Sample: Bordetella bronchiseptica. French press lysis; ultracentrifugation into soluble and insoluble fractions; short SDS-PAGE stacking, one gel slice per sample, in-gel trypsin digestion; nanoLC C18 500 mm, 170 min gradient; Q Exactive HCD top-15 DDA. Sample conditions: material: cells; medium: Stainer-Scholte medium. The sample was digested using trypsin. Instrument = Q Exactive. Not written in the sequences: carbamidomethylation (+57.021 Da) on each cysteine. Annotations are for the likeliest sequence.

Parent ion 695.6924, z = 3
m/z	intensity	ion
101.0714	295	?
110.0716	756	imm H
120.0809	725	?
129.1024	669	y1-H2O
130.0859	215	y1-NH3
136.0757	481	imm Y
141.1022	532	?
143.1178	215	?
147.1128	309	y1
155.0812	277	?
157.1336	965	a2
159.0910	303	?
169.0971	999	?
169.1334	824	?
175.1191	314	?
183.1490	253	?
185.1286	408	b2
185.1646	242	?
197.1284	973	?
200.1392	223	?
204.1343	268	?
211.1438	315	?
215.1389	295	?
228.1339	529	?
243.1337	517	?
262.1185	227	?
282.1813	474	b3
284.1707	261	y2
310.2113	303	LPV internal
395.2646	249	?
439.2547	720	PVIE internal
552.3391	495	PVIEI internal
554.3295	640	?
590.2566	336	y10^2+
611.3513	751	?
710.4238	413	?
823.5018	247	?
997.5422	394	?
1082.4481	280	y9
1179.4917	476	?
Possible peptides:
#1 ALPVIEIVAPGGNYDYEHK | 90%
Modifications: none | Error: -1.2 ppm | Share of listed intensity explained: 37% | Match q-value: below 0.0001 | From protein: D-alanine--D-alanine ligase (ddl, Q7WFS4) | Measured neutral mass: 2084.055 Da | Stretches of unproven order: A1-L2, V4-A9, G11-E17